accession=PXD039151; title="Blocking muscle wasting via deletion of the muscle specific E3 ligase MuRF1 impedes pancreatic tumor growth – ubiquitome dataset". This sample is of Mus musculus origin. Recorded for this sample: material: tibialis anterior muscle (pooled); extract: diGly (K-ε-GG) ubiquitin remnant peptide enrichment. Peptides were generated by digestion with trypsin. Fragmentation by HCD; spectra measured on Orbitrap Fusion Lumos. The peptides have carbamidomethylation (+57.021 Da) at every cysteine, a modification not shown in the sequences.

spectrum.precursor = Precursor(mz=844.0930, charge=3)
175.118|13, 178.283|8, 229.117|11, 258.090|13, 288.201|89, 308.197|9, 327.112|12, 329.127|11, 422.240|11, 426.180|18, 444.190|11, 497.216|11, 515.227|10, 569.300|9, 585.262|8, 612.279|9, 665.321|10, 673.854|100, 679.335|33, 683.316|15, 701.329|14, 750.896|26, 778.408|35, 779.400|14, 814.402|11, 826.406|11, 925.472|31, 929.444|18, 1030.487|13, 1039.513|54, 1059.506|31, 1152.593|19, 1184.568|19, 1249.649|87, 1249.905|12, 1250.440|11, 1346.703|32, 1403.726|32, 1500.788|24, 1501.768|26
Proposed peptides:
#1 APCSVSVLDTPGPPINFVFEDIR [0.99]
Chemical formula: C114H176N28O35S
Mass error: -0.1 ppm
Share of listed intensity explained: 81%
Source protein: Titin (Ttn, A2ASS6)
Protein's organism: Mus musculus
Assigned peaks: 175.118 -> y(1) | 229.117 -> internal LD | 258.090 -> internal PC | 288.201 -> y(2) | 308.197 -> internal PPI | 329.127 -> b(3) | 422.240 -> internal PPIN | 444.190 -> internal PCSV | 497.216 -> b(5)-H2O | 515.227 -> b(5) | 673.854 -> y(11)++ | 679.335 -> y(5) | 683.316 -> b(7)-H2O | 701.329 -> b(7) | 750.896 -> y(13)++ | 778.408 -> y(6) | 814.402 -> b(8) | 925.472 -> y(7) | 929.444 -> b(9) | 1030.487 -> b(10) | 1039.513 -> y(8) | 1152.593 -> y(9) | 1184.568 -> b(12) | 1249.649 -> y(10) | 1346.703 -> y(11) | 1403.726 -> y(12) | 1500.788 -> y(13)